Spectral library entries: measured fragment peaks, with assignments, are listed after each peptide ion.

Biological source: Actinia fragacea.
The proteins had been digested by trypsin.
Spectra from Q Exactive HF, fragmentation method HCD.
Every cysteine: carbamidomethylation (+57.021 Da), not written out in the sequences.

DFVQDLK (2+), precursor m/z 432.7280
117.103 = 2, 120.076 = 1, 120.081 = 26 [imm(F)], 129.103 = 15 [y1-H2O], 130.066 = 2, 130.087 = 6 [y1-NH3]
136.076 = 1, 143.118 = 5, 147.113 = 13 [y1], 155.082 = 2, 172.076 = 2, 175.087 = 11
175.120 = 1, 190.086 = 4, 199.180 = 2, 200.071 = 1, 201.124 = 1, 210.263 = 2
210.275 = 2, 211.108 = 1, 214.155 = 1, 217.097 = 7, 218.081 = 2, 219.149 = 4 [int FV-CO]
226.082 = 2, 227.067 = 1, 228.135 = 5 [int VQ], 235.108 = 100 [a2], 242.187 = 3 [y2-H2O], 244.093 = 6 [int QD]
245.092 = 4 [b2-H2O], 247.145 = 1 [int FV], 257.128 = 1, 260.197 = 25 [y2], 263.103 = 19 [b2], 268.166 = 2
288.203 = 3, 299.141 = 1, 301.680 = 1 [y5++], 303.785 = 1, 316.165 = 3, 317.218 = 1
326.134 = 1, 327.134 = 2, 339.167 = 2, 343.161 = 19 [int VQD], 357.177 = 4 [int QDL], 357.214 = 1 [y3-H2O]
375.224 = 12 [y3], 414.271 = 6, 428.251 = 3, 456.245 = 3 [int VQDL], 485.272 = 7 [y4-H2O], 486.255 = 14 [y4-NH3]
503.282 = 16 [y4], 527.354 = 1, 535.323 = 1, 567.314 = 2, 602.294 = 1, 602.351 = 44 [y5]
655.377 = 1
Estimated probability: 99%

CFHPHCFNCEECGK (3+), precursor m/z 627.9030
110.072 = 100 [imm(H)], 116.017 = 10, 120.081 = 44 [imm(F)], 129.103 = 70 [y1-H2O], 130.087 = 16 [y1-NH3], 131.118 = 35
133.043 = 77 [a1], 136.076 = 19, 147.113 = 29 [y1], 173.129 = 11, 175.119 = 33, 186.124 = 15 [y2-H2O]
189.103 = 10, 201.124 = 18, 204.135 = 30 [y2], 207.125 = 12 [int HP-CO], 223.156 = 18, 225.124 = 17
235.119 = 65 [int HP], 242.150 = 32, 251.151 = 14, 263.085 = 15, 280.112 = 92 [a2], 285.135 = 11 [int FH]
308.107 = 16 [b2], 317.632 = 11, 326.146 = 16, 340.142 = 11 [b5++], 354.168 = 14, 364.165 = 54 [y3]
374.653 = 15, 406.160 = 32, 420.158 = 26 [b6++], 427.156 = 16 [b3-H2O], 434.736 = 10, 445.166 = 59 [b3]
475.198 = 15 [y4-H2O], 479.694 = 14, 493.208 = 28 [y4], 513.771 = 14, 550.714 = 16 [b8++], 561.755 = 11
562.249 = 33, 562.304 = 16, 604.241 = 14 [y5-H2O], 609.779 = 13, 610.280 = 19, 618.323 = 19
618.821 = 28, 622.253 = 23 [y5], 651.283 = 14 [a5], 670.745 = 21 [y10++], 679.277 = 40 [b5], 719.271 = 30 [y11++]
731.403 = 14, 778.796 = 18 [y12-H2O++], 782.281 = 35 [y6], 840.402 = 19, 879.300 = 11 [y7-NH3], 896.323 = 42 [y7]
1006.407 = 25, 1012.451 = 77, 1043.392 = 21 [y8], 1203.422 = 25 [y9]
Estimated probability: 99%

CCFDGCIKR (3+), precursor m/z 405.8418
101.072 = 9, 102.056 = 7, 105.066 = 22, 110.072 = 22, 116.017 = 16, 119.049 = 5
120.081 = 100 [imm(F)], 127.087 = 16, 129.103 = 45, 130.087 = 20, 131.082 = 5, 133.043 = 38 [a1]
136.076 = 89, 139.050 = 6, 143.118 = 6, 144.012 = 6, 147.113 = 33, 161.038 = 11
171.077 = 7, 175.119 = 48 [y1], 178.065 = 22, 199.181 = 9, 201.124 = 5, 203.118 = 24
207.113 = 24, 213.033 = 7, 219.080 = 7, 235.108 = 12, 248.070 = 6, 251.122 = 13
253.094 = 5, 258.144 = 6, 275.172 = 7, 276.155 = 6, 280.112 = 15, 287.099 = 7
288.204 = 7, 303.214 = 15 [y2], 312.177 = 6, 317.179 = 28 [y5++], 321.069 = 6 [b2], 350.194 = 5
374.692 = 20 [y6++], 376.712 = 14, 416.298 = 14 [y3], 417.245 = 8, 434.225 = 7, 435.271 = 15
448.227 = 16 [y7++], 487.299 = 7, 524.308 = 9, 525.759 = 10, 526.261 = 12, 532.273 = 19
543.245 = 6, 546.302 = 10, 563.332 = 29, 576.330 = 5 [y4], 615.357 = 14, 633.351 = 25 [y5]
639.338 = 10, 663.314 = 15, 748.377 = 27 [y6], 867.444 = 6
Estimated probability: 99%

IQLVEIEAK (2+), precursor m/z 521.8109
101.071 = 11 [imm(Q)], 102.055 = 12 [imm(E)], 110.071 = 10, 120.081 = 56, 129.102 = 47 [y1-H2O], 130.086 = 14 [y1-NH3]
131.118 = 60, 133.043 = 7, 133.060 = 6, 136.075 = 34, 143.081 = 38, 145.060 = 7
147.113 = 26 [y1], 159.076 = 7, 167.055 = 14, 171.076 = 28, 173.128 = 27, 185.164 = 11 [int LV-CO]
187.070 = 6, 197.128 = 9, 201.123 = 18 [y2-NH3], 208.096 = 8, 210.646 = 24, 211.143 = 12
213.086 = 6, 213.159 = 13 [int LV], 214.118 = 9, 214.154 = 7 [a2], 215.138 = 6 [int EI-CO], 217.133 = 8
218.149 = 32 [y2], 223.107 = 8, 225.123 = 34 [b2-NH3], 229.117 = 14 [int VE], 242.149 = 83 [b2], 243.133 = 13 [int EI]
294.180 = 7, 299.061 = 9, 300.154 = 15, 301.058 = 13, 303.776 = 6, 329.181 = 16 [y3-H2O]
342.201 = 25 [int LVE], 347.191 = 21 [y3], 355.234 = 10 [b3], 369.211 = 7, 372.176 = 8 [int EIE], 453.232 = 7
455.284 = 7 [int LVEI], 456.261 = 24 [y8-H2O++], 460.276 = 25 [y4], 471.245 = 8 [int VEIE], 589.313 = 58 [y5], 688.385 = 61 [y6]
694.372 = 6, 713.385 = 7, 759.413 = 7, 801.469 = 100 [y7], 843.489 = 9, 872.461 = 32
911.518 = 6 [y8-H2O], 912.497 = 21 [y8-NH3], 929.526 = 7 [y8], 975.361 = 6
Estimated probability: 99%

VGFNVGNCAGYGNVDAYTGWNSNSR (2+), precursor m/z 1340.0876
120.081 = 21 [imm(F)], 140.047 = 14, 140.987 = 15, 145.832 = 14, 175.119 = 17 [y1], 199.198 = 14
204.087 = 15, 208.771 = 13, 211.267 = 15, 213.323 = 14, 262.119 = 18 [int FN], 262.151 = 17 [y2]
303.778 = 29, 303.799 = 43, 335.071 = 17, 390.212 = 16 [a4], 418.209 = 48 [b4], 440.262 = 21
463.226 = 35 [y4], 472.255 = 20, 517.278 = 34 [b5], 577.269 = 61 [y5], 671.319 = 21 [b7-NH3], 743.132 = 15
763.349 = 31 [y6], 820.368 = 74 [y7], 921.414 = 97 [y8], 1017.417 = 18, 1084.476 = 41 [y9], 1086.496 = 17
1155.519 = 86 [y10], 1270.548 = 78 [y11], 1369.613 = 26 [y12], 1410.643 = 17, 1456.207 = 26, 1540.675 = 100 [y14]
1703.731 = 25 [y15], 1760.755 = 56 [y16], 1814.733 = 17, 1831.800 = 36 [y17], 1844.985 = 18, 1983.061 = 17
1992.812 = 18, 2163.894 = 34
Estimated probability: 99%

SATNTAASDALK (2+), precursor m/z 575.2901
110.071 = 17, 129.066 = 8, 129.102 = 46 [y1-H2O], 130.086 = 15 [y1-NH3], 131.081 = 59 [a2], 136.076 = 18
141.102 = 14, 147.112 = 37 [y1], 159.076 = 51 [b2], 169.097 = 42, 173.092 = 12 [int AT], 175.119 = 28
184.071 = 13, 185.091 = 10, 198.087 = 10 [int TN-H2O], 199.071 = 10, 202.082 = 10, 214.118 = 12
216.097 = 37 [int TN], 226.118 = 9, 230.077 = 15, 238.118 = 14, 242.112 = 11 [b3-H2O], 256.128 = 16
260.123 = 22 [b3], 260.196 = 15 [y2], 261.154 = 15, 262.151 = 10, 269.123 = 8, 270.144 = 28
274.186 = 45, 279.134 = 11, 288.154 = 100, 303.783 = 16, 311.134 = 9, 331.232 = 18 [y3]
357.177 = 20, 375.186 = 20, 429.210 = 8, 436.726 = 8 [y9-H2O++], 441.206 = 8, 456.243 = 8
458.223 = 8, 461.209 = 46, 478.736 = 8, 487.249 = 17 [y10-H2O++], 487.745 = 15 [y10-NH3++], 533.291 = 18 [y5]
557.302 = 12, 558.290 = 18, 604.328 = 66 [y6], 654.256 = 12, 675.365 = 52 [y7], 753.321 = 14
758.398 = 14 [y8-H2O], 776.410 = 46 [y8], 824.361 = 10, 857.417 = 13, 872.443 = 8 [y9-H2O], 873.430 = 16 [y9-NH3]
890.454 = 41 [y9], 921.408 = 12, 974.477 = 10 [y10-NH3], 991.505 = 13 [y10]
Estimated probability: 99%